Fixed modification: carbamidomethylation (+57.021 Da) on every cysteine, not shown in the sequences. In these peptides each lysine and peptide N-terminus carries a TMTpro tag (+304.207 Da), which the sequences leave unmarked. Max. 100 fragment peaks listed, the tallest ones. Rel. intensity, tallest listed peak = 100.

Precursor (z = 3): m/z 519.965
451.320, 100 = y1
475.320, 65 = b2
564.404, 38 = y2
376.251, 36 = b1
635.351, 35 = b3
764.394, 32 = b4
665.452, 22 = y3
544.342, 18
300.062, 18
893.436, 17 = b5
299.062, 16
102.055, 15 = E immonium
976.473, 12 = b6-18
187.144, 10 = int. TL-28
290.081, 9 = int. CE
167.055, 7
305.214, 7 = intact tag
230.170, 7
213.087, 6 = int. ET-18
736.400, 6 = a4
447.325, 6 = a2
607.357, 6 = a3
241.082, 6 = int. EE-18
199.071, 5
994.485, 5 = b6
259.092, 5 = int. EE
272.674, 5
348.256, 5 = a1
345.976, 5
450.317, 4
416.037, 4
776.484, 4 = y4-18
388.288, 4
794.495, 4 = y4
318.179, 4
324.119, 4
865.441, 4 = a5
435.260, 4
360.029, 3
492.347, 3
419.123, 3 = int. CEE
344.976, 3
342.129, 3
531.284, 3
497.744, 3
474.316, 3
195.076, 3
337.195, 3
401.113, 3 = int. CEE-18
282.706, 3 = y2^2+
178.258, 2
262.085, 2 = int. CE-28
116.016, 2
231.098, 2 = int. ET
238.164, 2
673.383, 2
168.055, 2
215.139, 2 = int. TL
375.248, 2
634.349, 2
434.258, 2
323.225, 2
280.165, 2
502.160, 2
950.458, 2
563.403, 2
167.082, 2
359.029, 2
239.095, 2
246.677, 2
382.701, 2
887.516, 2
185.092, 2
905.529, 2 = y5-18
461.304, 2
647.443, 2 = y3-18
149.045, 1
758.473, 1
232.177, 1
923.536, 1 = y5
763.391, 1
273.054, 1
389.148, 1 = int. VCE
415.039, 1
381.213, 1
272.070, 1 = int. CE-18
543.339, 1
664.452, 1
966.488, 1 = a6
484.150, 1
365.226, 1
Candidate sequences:
#1 AVCEETLK (99%)
Modifications: only the fixed ones
Theoretical neutral mass: 1556.8729 Da
Explained intensity: 72%
Bonds covered: 7 of 7
Protein: Citramalyl-CoA lyase, mitochondrial (Clybl, Q8R4N0)
Position in protein: 179-186
Taxon: Mus musculus
Precursor neutral mass: 1556.873 Da
Stretches of unproven order: none

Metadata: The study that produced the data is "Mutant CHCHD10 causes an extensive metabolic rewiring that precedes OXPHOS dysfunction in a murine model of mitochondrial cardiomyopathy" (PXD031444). This sample is of Mus musculus origin. Sample conditions: material: heart. Enzyme: trypsin. Instrument and fragmentation method: Orbitrap Fusion Lumos, HCD.